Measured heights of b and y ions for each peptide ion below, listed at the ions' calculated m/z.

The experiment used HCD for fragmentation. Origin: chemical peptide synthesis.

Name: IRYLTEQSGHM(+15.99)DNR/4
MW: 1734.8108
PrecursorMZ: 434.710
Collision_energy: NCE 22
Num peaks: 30
175.119 2 y1
217.132 2 b3²⁺
270.192 9 b2
273.674 4 b4²⁺
276.116 2 y4²⁺
278.117 2 y7³⁺
289.162 35 y2
320.803 6 y8³⁺
324.197 32 b5²⁺
344.645 11 y5²⁺
363.817 3 y9³⁺
373.156 23 y6²⁺
388.719 10 b6²⁺
397.500 12 y10³⁺
404.189 4 y3
416.672 100 y7²⁺
433.256 34 b3
452.748 4 b7²⁺
480.701 67 y8²⁺
541.583 10 y13³⁺
545.223 70 y9²⁺
546.340 70 b4
595.746 48 y10²⁺
647.388 37 b5
652.288 1 y11²⁺
688.283 2 y5
745.305 5 y6
776.430 20 b6
832.337 6 y7
904.489 1 b7

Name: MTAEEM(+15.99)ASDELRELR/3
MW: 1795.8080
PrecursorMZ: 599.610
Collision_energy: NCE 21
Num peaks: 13
233.095 21 b2
288.203 2 y2
304.133 1 b3
408.240 1 y6²⁺
433.175 3 b4
509.270 2 y8²⁺
544.788 5 y9²⁺
618.306 8 y10²⁺
682.827 18 y11²⁺
747.349 23 y12²⁺
755.313 2 b13²⁺
782.867 100 y13²⁺
833.391 46 y14²⁺

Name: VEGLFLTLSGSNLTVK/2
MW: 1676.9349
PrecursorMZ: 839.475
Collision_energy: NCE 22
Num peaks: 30
147.113 11 y1
229.118 9 b2
246.181 6 y2
286.140 19 b3
347.229 15 y3
399.224 25 b4
460.313 3 y4
546.292 25 b5
574.356 5 y5
640.366 6 y12²⁺
659.376 35 b6
661.388 10 y6
718.409 68 y7
725.419 6 y14²⁺
760.424 15 b7
789.940 2 y15²⁺
805.441 92 y8
873.508 24 b8
918.525 55 y9
960.540 12 b9
1017.562 3 b10
1019.573 100 y10
1104.594 2 b11
1132.657 64 y11
1279.726 57 y12
1331.721 8 b13
1392.810 2 y13
1432.768 5 b14
1449.831 12 y14
1531.837 5 b15

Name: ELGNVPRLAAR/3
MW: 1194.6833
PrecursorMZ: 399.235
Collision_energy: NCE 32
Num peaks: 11
175.119 11 y1
246.156 1 y2
293.693 2 y5²⁺
317.193 2 y3
342.219 40 y6²⁺
391.753 22 y7²⁺
430.277 5 y4
440.256 4 b8²⁺
448.775 8 y8²⁺
477.286 100 y9²⁺
533.828 7 y10²⁺

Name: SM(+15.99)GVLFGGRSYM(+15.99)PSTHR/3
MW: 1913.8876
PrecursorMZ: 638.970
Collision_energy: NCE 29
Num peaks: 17
175.119 10 y1
235.075 25 b2
292.096 19 b3
312.178 2 y2
391.165 13 b4
504.249 4 b5
586.282 1 b11²⁺
597.310 11 y5
604.285 6 y10²⁺
632.796 41 y11²⁺
706.330 60 y12²⁺
744.346 2 y6
762.872 100 y13²⁺
812.407 12 y14²⁺
840.917 98 y15²⁺
914.435 2 y16²⁺
994.441 1 y8

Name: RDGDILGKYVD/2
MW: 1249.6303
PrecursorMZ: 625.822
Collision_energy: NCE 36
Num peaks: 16
134.045 1 y1
233.113 13 y2
272.135 5 b2
329.157 2 b3
396.177 2 y3
428.238 2 b8²⁺
444.184 70 b4
509.769 82 b9²⁺
524.271 3 y4
557.268 43 b5
559.304 15 b10²⁺
581.293 2 y5
670.352 84 b6
727.373 100 b7
855.468 84 b8
1018.532 8 b9

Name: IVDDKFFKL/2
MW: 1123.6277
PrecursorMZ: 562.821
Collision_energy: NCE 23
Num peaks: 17
132.102 4 y1
213.160 42 b2
260.197 10 y2
328.187 6 b3
407.265 4 y3
443.214 4 b4
456.745 15 y7²⁺
497.274 29 b8²⁺
506.279 45 y8²⁺
571.309 2 b5
682.429 7 y5
718.377 4 b6
797.456 10 y6
865.445 16 b7
912.483 100 y7
993.540 5 b8
1011.551 21 y8

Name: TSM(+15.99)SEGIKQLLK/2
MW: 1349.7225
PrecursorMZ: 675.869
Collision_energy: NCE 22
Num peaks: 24
147.113 65 y1
189.087 8 b2
260.197 38 y2
336.122 12 b3
373.281 12 y3
423.154 7 b4
489.732 6 b9²⁺
501.340 26 y4
508.311 4 y9²⁺
546.274 15 b10²⁺
552.197 14 b5
581.829 100 y10²⁺
602.816 11 b11²⁺
609.218 8 b6
625.345 49 y11²⁺
629.434 36 y5
722.303 25 b7
742.519 4 y6
799.540 60 y7
928.583 14 y8
978.456 17 b9
1015.615 39 y9
1091.540 25 b10
1204.624 35 b11

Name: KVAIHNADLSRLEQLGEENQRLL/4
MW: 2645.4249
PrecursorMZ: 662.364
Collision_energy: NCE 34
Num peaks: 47
132.102 25 y1
228.171 11 b2
245.186 14 y2
275.179 44 b5²⁺
299.208 11 b3
332.200 72 b6²⁺
367.719 21 b7²⁺
401.287 33 y3
412.292 32 b4
425.233 21 b8²⁺
481.775 7 b9²⁺
483.272 9 b13³⁺
525.958 46 b14³⁺
529.346 47 y4
536.293 5 y9²⁺
549.351 39 b5
563.653 4 b15³⁺
603.341 5 b11²⁺
638.341 4 y16³⁺
643.389 95 y5
659.883 4 b12²⁺
724.404 56 b13²⁺
745.721 56 y19³⁺
749.389 4 b20³⁺
772.431 81 y6
783.415 18 y20³⁺
788.434 100 b14²⁺
799.436 5 y13²⁺
801.423 16 b21³⁺
807.094 14 y21³⁺
840.117 19 y22³⁺
842.952 23 y14²⁺
844.976 14 b15²⁺
849.458 5 b8
873.487 25 b16²⁺
899.495 49 y15²⁺
901.474 30 y7
938.008 16 b17²⁺
957.008 53 y16²⁺
958.495 74 y8
992.527 51 y17²⁺
1002.529 5 b18²⁺
1049.548 56 y18²⁺
1071.579 9 y9
1118.078 14 y19²⁺
1123.580 2 b20²⁺
1199.638 5 y10

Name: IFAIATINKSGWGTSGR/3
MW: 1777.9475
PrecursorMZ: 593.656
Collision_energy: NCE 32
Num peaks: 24
175.119 6 y1
232.140 4 y2
261.160 100 b2
319.172 6 y3
332.197 76 b3
420.220 6 y4
445.281 4 b4
468.238 9 y9²⁺
477.242 31 y5
525.260 24 y10²⁺
581.802 19 y11²⁺
632.326 48 y12²⁺
663.321 10 y6
667.844 96 y13²⁺
720.342 40 y7
724.386 41 y14²⁺
759.905 95 y15²⁺
807.374 87 y8
833.439 30 y16²⁺
935.469 24 y9
1049.512 48 y10
1162.596 11 y11
1263.644 8 y12
1334.681 7 y13

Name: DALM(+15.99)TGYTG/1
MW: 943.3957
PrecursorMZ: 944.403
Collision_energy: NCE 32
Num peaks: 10
177.087 10 y2
187.071 20 b2
300.155 100 b3
340.150 3 y3
447.191 42 b4
498.219 7 y5
548.238 9 b5
605.260 16 b6
645.255 6 y6
768.323 5 b7